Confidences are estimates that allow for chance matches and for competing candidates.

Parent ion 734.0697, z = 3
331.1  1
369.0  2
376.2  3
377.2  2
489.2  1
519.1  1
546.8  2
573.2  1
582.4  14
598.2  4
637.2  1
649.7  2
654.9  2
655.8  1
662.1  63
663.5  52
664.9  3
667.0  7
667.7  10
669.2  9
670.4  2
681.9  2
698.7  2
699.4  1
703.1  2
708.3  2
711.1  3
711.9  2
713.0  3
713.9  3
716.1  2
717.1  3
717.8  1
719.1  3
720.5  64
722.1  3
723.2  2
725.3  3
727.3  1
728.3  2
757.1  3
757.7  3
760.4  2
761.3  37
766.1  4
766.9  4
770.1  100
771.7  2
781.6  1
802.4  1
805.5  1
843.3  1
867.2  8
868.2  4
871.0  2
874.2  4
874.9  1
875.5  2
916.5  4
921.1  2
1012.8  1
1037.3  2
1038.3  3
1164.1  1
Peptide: (+229.16)-TPGLAPTPQAYLVPENFR, 99%
Modified residues: a TMT 6/10/11-plex tag on the N-terminus | Theoretical neutral mass: 2199.1891 Da | Intensity explained: 76% | Bonds covered: 7 of 17 | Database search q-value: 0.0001 | Residues whose order the peaks leave open: T1-L4, P6-T7, P8-A10, P14-R18
Assignments: 582.4 [b10++] | 598.2 [b4+] | 654.9 [b11-H2O++] | 662.1 [y5+] | 663.5 [b11++] | 667.7 [y11++] | 669.2 [b5+] | 720.5 [b12++] | 761.3 [y6+] | 770.1 [b13++] | 867.2 [b7+] | 868.2 [b7+ M+1] | 1037.3 [y8+]

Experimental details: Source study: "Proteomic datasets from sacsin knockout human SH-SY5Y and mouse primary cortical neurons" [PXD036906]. Biological source: Mus musculus. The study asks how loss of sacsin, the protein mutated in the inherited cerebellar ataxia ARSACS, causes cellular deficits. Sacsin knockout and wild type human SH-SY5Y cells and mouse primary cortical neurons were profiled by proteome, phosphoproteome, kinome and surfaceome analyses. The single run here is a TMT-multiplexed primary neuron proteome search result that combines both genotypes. The peptides come from proteins digested with trypsin. The fragments were produced by CID. Expect fragment mass errors of up to 0.5 m/z.